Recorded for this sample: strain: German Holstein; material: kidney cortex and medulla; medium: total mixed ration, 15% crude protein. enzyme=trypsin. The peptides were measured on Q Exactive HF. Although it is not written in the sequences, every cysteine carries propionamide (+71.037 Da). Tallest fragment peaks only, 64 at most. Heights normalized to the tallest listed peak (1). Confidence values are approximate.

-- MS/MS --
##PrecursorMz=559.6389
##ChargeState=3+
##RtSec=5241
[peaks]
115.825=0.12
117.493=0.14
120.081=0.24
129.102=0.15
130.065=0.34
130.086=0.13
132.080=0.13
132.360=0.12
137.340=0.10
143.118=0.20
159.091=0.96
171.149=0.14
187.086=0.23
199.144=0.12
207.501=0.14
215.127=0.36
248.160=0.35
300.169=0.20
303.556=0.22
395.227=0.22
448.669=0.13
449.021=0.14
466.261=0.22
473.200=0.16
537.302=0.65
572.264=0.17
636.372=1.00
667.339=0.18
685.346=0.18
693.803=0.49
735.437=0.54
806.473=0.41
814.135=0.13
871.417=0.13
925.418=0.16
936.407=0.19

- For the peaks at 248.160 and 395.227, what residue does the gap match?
  Between the peaks lies a gap of 147.067, matching phenylalanine (F), for which the residue mass is 147.068.

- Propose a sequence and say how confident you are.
  AGTNEVLWAVVAAFTK
Conf.: confident
Also possible: nothing close

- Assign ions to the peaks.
  248.160: y2 +TK | 395.227: y3 +F | 466.261: y4 +A | 537.302: y5 +A | 636.372: y6 +V | 735.437: y7 +V | 806.473: y8 +A | 473.200: b5 | 572.264: b6 +V | 685.346: b7 +L | 871.417: b8 +W | 129.102: y1-18 | 130.086: y1-17 | 667.339: b7-18 | 171.149: int VV-28 | 199.144: int VV | 300.169: int LW | 120.081: imm(F) | 159.091: imm(W)

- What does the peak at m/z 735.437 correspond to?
  m/z 735.437 corresponds to y7, i.e. the last 7 residues (VVAAFTK), charge 1+.